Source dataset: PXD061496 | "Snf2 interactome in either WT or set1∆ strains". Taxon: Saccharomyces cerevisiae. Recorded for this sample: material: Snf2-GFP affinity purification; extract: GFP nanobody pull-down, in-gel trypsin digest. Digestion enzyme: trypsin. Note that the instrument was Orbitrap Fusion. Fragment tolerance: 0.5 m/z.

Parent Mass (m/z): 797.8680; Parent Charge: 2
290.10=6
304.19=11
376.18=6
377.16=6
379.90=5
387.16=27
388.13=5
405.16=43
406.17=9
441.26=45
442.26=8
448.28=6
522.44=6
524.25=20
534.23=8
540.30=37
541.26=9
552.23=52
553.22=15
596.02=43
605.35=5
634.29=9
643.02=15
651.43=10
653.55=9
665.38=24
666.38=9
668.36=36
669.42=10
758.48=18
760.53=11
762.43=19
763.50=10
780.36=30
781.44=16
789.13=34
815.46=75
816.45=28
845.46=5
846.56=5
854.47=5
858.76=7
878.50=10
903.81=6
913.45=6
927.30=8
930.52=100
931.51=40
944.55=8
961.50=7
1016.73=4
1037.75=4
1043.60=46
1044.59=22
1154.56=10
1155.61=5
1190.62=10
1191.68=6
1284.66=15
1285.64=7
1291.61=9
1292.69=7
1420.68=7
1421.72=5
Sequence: [Formyl]-FGGDFLDFQVHER
Confidence: favoured
Neutral mass: 1593.721 Da
Fragment matches:
b3: 290.10
y2: 304.19
b4-H2O: 387.16
b4: 405.16
b4 13C: 406.17
y3: 441.26
y3 13C: 442.26
a5: 524.25
b5-H2O: 534.23
y4: 540.30
y4 13C: 541.26
b5: 552.23
b5 13C: 553.22
y9++: 596.02
y5-NH3: 651.43
y10++: 653.55
b6: 665.38
b6 13C: 666.38
y5: 668.36
y5 13C: 669.42
b7-H2O: 762.43
b7-H2O 13C: 763.50
b7: 780.36
b7 13C: 781.44
parent-H2O++: 789.13
y6: 815.46
y6 13C: 816.45
y7-NH3: 913.45
b8: 927.30
y7: 930.52
y7 13C: 931.51
y8: 1043.60
y8 13C: 1044.59
b10: 1154.56
b10 13C: 1155.61
y9: 1190.62
y9 13C: 1191.68
b11: 1291.61
b11 13C: 1292.69
b12: 1420.68
b12 13C: 1421.72